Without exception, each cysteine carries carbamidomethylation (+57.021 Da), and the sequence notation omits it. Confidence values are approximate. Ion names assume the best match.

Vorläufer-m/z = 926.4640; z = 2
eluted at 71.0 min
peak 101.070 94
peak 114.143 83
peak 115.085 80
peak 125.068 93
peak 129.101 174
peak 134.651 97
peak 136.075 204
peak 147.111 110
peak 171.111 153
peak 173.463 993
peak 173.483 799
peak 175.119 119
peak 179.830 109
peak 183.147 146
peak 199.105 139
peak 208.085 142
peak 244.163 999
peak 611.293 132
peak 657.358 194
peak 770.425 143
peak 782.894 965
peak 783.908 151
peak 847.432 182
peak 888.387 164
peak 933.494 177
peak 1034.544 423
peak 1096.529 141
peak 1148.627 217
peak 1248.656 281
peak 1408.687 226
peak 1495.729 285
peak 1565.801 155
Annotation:
- y1, 147.111
- y2, 244.163
- y6, 657.358
- y7, 770.425
- y8, 933.494
- y9, 1034.544
- y11, 1248.656
- y12, 1408.687
- y13, 1495.729
- y15 2+, 847.432
- y1-H2O, 129.101
- Imm-Q, 101.070
- Imm-Y, 136.075
Likeliest peptide: TGPTSCTLTYLAQVDPK
Probability: 0.99
PTMs: only the fixed ones
Error: +2.7 ppm
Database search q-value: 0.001
Measured neutral mass: 1850.913 Da
Stretches of unproven order: T1-G2, P3-T4, T7-L8, A12-D15

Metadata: Sample organism: Labeo rohita. Conditions of this sample: material: intestine tissue; treatment: vehicle (PBS injection); time: 48 hours post infection. Protease used: trypsin. Instrument and fragmentation method: Orbitrap Fusion, HCD.